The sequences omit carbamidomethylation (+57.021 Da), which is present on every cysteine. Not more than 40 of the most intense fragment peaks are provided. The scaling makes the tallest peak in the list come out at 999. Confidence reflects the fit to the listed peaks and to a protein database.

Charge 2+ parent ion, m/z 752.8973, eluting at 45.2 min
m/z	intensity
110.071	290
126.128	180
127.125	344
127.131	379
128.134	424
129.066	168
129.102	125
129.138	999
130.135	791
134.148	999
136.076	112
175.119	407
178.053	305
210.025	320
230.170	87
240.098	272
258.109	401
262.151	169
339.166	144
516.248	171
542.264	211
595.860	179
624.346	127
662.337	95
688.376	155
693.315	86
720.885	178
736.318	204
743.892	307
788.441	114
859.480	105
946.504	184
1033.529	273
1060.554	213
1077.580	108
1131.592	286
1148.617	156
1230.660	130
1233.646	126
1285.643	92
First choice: EQVANSAFVERVR
Probability correct: 0.99
Next best: none
Mods: none
Elemental formula: C64H105N21O21
Mass error: +0.4 ppm
Intensity explained: 30%
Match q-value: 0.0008
Assignments: 175.119 (y1); 240.098 (b2-18); 258.109 (b2); 339.166 (b3-18); 624.346 (y11^2); 688.376 (y12^2); 743.892 (parent-18^2); 788.441 (y6-17); 859.480 (y7-17); 946.504 (y8-17); 1060.554 (y9-17); 1077.580 (y9); 1131.592 (y10-17); 1148.617 (y10); 1230.660 (y11-17)

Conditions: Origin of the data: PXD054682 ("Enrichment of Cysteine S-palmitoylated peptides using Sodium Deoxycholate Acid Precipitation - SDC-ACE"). Species in the dataset: Acyrthosiphon pisum and Mus musculus. Sample conditions: material: tissue membrane protein fraction (pooled TMT mix of six tissues); tmt channels: kidney, heart, brain, liver, brown adipose tissue, white adipose tissue (2 replicates each), tissue mixture; extract: SDC-ACE enriched de-palmitoylated peptides; method: TMTpro labelling, high pH RP fractionation, Orbitrap Exploris 480, HCD; fraction: high pH fraction 03. Cleavage enzyme: trypsin. Fragmentation technique: HCD.